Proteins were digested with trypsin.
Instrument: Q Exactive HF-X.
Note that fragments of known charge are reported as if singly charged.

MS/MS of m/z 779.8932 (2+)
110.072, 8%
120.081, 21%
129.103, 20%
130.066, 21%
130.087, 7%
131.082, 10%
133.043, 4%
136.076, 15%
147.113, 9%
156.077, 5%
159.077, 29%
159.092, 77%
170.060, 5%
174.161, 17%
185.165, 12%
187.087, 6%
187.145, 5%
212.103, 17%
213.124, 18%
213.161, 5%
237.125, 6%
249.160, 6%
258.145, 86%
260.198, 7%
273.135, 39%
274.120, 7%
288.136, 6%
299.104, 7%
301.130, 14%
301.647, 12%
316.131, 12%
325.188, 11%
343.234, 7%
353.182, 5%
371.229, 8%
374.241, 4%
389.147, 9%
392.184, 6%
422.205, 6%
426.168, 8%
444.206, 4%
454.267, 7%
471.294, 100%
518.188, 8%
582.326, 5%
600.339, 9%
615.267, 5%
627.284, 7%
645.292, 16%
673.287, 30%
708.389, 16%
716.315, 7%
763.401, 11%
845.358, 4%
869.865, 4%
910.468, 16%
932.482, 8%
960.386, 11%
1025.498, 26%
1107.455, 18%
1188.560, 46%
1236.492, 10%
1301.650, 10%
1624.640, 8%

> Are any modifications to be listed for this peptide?
None to report.

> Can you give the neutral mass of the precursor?
1557.772 Da, i.e. (m/z − 1.00728) × 2.

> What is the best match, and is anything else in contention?
SAVIYDFYEPNIK (99%)

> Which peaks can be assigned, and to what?
471.294: y4, 258.145: b3, 1188.560: y9, 159.077: b2, 1025.498: y8, 120.081: imm. F, 129.103: y1-18, 212.103: internal PN, 910.468: y7, 136.076: imm. Y, 185.165: internal VI-28, 325.188: internal PNI, 763.401: y6, 1301.650: y10, 131.082: a2, 147.113: y1, 600.339: y5, 371.229: b4, 426.168: internal YDF, 454.267: y4-17, 260.198: y2, 343.234: a4, 130.087: y1-17, 392.184: internal IYD, 582.326: y5-18, 213.161: internal VI, 374.241: y3

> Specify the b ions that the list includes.
b2, b3 and b4.

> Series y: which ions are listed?
y1, y2, y3, y4, y5, y6, y7, y8, y9 and y10.